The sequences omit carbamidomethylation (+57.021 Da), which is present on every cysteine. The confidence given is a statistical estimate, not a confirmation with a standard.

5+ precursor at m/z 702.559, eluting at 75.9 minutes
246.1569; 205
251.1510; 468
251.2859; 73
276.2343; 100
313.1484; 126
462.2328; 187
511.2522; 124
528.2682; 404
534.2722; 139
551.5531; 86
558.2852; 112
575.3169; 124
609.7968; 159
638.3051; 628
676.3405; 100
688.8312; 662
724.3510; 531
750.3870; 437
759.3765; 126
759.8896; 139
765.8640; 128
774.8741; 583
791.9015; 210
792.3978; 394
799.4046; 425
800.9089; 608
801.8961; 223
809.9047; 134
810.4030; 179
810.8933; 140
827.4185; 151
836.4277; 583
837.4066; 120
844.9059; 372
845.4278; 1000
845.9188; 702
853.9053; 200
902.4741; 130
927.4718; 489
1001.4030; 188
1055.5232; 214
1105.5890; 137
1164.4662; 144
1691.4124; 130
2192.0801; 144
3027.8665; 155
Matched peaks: {"y_2": 246.1569, "y_4": 462.2328, "y_5": 575.3169, "y_7": 799.4046, "y_8": 927.4718, "y_9": 1055.5232, "y_9(2+)": 528.2682, "y_10(2+)": 609.7968, "y_11(2+)": 638.3051, "y_12(2+)": 688.8312, "y_13(2+)": 724.3510, "y_14(2+)": 774.8741, "y_15(2+)": 810.4030, "y_16(2+)": 853.9053, "b_2": 251.1510, "b_15(2+)": 759.3765, "b_16(2+)": 809.9047, "b_17(2+)": 845.4278, "y_5-NH3": 558.2852, "y_14-H2O(2+)": 765.8640, "y_16-H2O(2+)": 844.9059, "b_15-H2O(2+)": 750.3870, "b_16-H2O(2+)": 800.9089, "b_17-H2O(2+)": 836.4277}
Candidate peptides:
1) LHGLQTVSVHEASGTTAISATATGYQQSHLSEAR (prob. 0.99)
Modified residues: none | Chemical formula: C148H238N46O53 | Calculated mass: 3507.7342 Da | Matched intensity: 70% | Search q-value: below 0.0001 | Source protein: Nuclear pore membrane glycoprotein 210 (Nup210, Q9QY81) | Position in protein: 839-872 | Taxon: Mus musculus | Order taken from the database: L1-H2, G3-T15, S28-H29, S31-E32, A33-R34

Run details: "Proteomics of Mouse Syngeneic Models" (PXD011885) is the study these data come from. The sample comes from Mus musculus. Lysis in 100 mM sodium carbonate; 20,000 g pellet as membrane fraction solubilised in RIPA; FASP digestion with trypsin/LysC; nano-LC C18 EASY-Spray column on Q Exactive, label-free (LFQ). Recorded for this sample: strain: RENCA; tumor type: renal cancer; extract: membrane-enriched fraction. Cleaved with trypsin. Data were collected with HCD fragmentation on Q Exactive.